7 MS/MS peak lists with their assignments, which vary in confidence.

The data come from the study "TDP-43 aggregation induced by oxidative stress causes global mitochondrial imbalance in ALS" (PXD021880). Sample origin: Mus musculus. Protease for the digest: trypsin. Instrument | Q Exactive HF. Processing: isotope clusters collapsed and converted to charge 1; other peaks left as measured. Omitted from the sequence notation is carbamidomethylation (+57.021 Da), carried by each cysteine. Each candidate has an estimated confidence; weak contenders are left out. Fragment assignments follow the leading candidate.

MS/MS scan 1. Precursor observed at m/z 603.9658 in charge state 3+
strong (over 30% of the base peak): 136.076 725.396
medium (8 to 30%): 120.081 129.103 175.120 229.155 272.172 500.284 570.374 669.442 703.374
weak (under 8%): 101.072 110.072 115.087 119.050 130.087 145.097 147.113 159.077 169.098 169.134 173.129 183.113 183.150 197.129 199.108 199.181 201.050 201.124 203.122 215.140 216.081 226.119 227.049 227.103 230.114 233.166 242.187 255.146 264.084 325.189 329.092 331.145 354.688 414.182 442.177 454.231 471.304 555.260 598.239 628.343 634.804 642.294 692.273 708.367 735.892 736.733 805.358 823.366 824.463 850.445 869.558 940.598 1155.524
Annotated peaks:
mz,ion
101.072,imm(Q)
136.076,imm(Y)
169.134,int. VP-CO
173.129,int. LS-CO
175.120,y1
183.113,int. LS-H2O
197.129,int. VP
199.108,int. EP-CO
201.124,int. LS
226.119,int. PQ
227.103,int. EP
255.146,y2-NH3
272.172,y2
325.189,int. VPQ
329.092,b3-H2O
331.145,int. CGL
354.688,y6-NH3++
442.177,b4-H2O
454.231,int. PQVE
500.284,y4
555.260,b5-H2O
628.343,y5
642.294,b6-H2O
708.367,y6-NH3
725.396,y6
805.358,b7-H2O
823.366,b7
824.463,y7
Likeliest peptide: ECGLLSYYVPQVEPR
Match confidence: high, 99%
Could also be: none in contention
Formula: C81H124N20O25S; Precursor error: -0.6 ppm; Explained intensity: 61%; Cleavages seen: 7 of 14; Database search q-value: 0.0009; Neutral mass: 1808.876 Da

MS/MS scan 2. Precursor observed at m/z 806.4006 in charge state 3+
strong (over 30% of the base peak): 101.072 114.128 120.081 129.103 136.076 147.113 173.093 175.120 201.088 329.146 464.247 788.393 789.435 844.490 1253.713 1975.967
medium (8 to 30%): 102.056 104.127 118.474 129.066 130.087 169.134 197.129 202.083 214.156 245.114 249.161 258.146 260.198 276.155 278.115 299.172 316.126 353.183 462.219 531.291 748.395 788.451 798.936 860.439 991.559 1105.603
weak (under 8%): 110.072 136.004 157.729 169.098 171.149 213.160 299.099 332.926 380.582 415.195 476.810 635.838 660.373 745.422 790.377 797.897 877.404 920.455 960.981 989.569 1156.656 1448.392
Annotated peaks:
mz,ion
101.072,imm(Q)
102.056,imm(E)
129.103,y1-H2O
130.087,y1-NH3
147.113,y1
173.093,a2
201.088,b2
258.146,y2-H2O
276.155,y2
299.172,int. QLG
329.146,b3
748.395,y6
989.569,y8
1975.967,y18
Likeliest peptide: AEQLGAEGNVDESQKILMEVEK
Match confidence: fairly high, 90%
Could also be: none in contention
Formula: C101H169N27O39S; Precursor error: +0.3 ppm; Explained intensity: 38%; Cleavages seen: 7 of 21; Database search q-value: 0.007; Neutral mass: 2416.180 Da

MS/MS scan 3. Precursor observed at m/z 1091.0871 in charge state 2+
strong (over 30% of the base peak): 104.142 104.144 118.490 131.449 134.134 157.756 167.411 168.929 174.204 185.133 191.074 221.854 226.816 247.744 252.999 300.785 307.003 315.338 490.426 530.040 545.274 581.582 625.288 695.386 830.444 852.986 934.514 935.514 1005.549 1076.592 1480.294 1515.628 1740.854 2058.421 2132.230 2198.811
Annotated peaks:
mz,ion
545.274,b6-H2O
695.386,y7
830.444,b9-H2O
934.514,y10
1005.549,y11
1076.592,y12
Likeliest peptide: [Gln->pyro-Glu]-QPPASVATLASVAAPAAPPASAPR
Match confidence: low, 60%
Could also be: none in contention
Neutral mass: 2180.160 Da

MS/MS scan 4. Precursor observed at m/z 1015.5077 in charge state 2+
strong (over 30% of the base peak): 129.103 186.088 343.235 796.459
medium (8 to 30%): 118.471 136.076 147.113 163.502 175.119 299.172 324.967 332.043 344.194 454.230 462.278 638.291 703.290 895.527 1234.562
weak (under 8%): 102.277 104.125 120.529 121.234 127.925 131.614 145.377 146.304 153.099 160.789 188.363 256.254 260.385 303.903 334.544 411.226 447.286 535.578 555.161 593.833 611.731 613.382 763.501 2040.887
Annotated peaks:
mz,ion
129.103,y1-H2O
147.113,y1
343.235,y3
344.194,b4
454.230,int. PIQD
703.290,b7
796.459,y7
895.527,y8
1234.562,b12
Likeliest peptide: GSKADEDGFEVVPIQDPVK
Match confidence: fairly high, 90%
Could also be: none in contention
Formula: C89H140N22O32; Precursor error: +0.2 ppm; Explained intensity: 53%; Cleavages seen: 6 of 18; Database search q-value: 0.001; Neutral mass: 2029.001 Da

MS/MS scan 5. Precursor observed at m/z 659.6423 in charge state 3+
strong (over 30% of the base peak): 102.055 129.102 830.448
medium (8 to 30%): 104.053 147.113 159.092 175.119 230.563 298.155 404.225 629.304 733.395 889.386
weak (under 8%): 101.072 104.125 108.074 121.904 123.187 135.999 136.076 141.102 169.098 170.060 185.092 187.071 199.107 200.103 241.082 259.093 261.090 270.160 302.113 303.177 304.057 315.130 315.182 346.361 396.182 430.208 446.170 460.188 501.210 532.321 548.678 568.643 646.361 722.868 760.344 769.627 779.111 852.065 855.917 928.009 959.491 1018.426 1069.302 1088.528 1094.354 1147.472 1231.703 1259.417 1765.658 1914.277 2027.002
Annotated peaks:
mz,ion
101.072,imm(Q)
102.055,imm(E)
104.053,imm(M)
159.092,imm(W)
175.119,y1
185.092,int. PS
187.071,int. DA
200.103,int. AQ
241.082,int. EE-H2O
259.093,int. EE
261.090,int. ME
298.155,b2-NH3
302.113,int. WD
303.177,y2
315.130,int. DAQ
315.182,b2
404.225,y3
430.208,b3
446.170,int. DAQM
460.188,int. AQME
501.210,b8-NH3++
532.321,y4
629.304,b5
646.361,y5
733.395,y6
760.344,b6
830.448,y7
889.386,b7
959.491,y8
1018.426,b8
1088.528,y9
1147.472,b9
Likeliest peptide: KWDAQMEEEPSNKTQR
Match confidence: high, 99%
Could also be: none in contention
Formula: C82H129N25O30S; Precursor error: -0.4 ppm; Explained intensity: 63%; Cleavages seen: 13 of 15; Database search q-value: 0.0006; Neutral mass: 1975.905 Da

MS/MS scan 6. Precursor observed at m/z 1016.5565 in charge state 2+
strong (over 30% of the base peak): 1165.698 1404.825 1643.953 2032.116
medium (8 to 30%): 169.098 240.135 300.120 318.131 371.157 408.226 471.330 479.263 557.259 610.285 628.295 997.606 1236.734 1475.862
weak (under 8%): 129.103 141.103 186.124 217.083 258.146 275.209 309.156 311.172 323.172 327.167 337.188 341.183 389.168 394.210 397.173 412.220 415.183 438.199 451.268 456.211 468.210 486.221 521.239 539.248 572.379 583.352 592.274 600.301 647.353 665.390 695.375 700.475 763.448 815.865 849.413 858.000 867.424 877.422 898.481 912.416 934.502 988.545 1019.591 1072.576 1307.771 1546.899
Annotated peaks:
mz,ion
129.103,y1-H2O
141.103,int. AP-CO
169.098,int. AP
217.083,b2
240.135,int. APA
258.146,int. EK
275.209,y2
300.120,b3-H2O
311.172,int. APAA
318.131,b3
337.188,int. PAAP
341.183,int. TAPA
371.157,b4-H2O
389.168,b4
408.226,int. PAAPA
468.210,b5-H2O
471.330,y4
479.263,int. PAAPAA
486.221,b5
539.248,b6-H2O
557.259,b6
572.379,y5
583.352,y11++
600.301,a7
610.285,b7-H2O
628.295,b7
700.475,y6
849.413,b10-H2O
858.000,y18++
867.424,b10
934.502,b20-H2O++
997.606,y9
1165.698,y11
1236.734,y12
1307.771,y13
1404.825,y14
1475.862,y15
1546.899,y16
1643.953,y17
2032.116,p
Likeliest peptide: SETAPAAPAAPAPAEKTPVKK
Match confidence: high, 99%
Could also be: none in contention
Formula: C90H150N24O29; Precursor error: -0.8 ppm; Explained intensity: 87%; Cleavages seen: 14 of 20; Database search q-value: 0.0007; Neutral mass: 2031.098 Da

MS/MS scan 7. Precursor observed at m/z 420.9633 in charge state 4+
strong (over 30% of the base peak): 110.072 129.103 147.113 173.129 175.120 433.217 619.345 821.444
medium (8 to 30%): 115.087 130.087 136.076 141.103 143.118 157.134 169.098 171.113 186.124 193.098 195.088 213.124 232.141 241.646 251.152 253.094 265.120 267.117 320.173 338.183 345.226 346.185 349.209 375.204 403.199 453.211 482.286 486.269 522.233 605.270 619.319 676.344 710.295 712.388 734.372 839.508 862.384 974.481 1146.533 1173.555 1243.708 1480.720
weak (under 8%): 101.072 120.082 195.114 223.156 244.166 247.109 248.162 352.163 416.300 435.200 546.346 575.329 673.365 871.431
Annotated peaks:
mz,ion
101.072,imm(Q)
110.072,imm(H)
173.129,a2
175.120,y1
232.141,y2
241.646,y4++
320.173,b3-H2O
338.183,b3
345.226,y3
482.286,y4
619.345,y5
734.372,y6
871.431,y7
1173.555,y10
1480.720,y13
Likeliest peptide: SLHGLSQSHDHHIGR
Match confidence: high, 99%
Could also be: none in contention
Formula: C70H109N27O22; Precursor error: +0.0 ppm; Explained intensity: 35%; Cleavages seen: 10 of 14; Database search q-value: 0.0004; Neutral mass: 1679.824 Da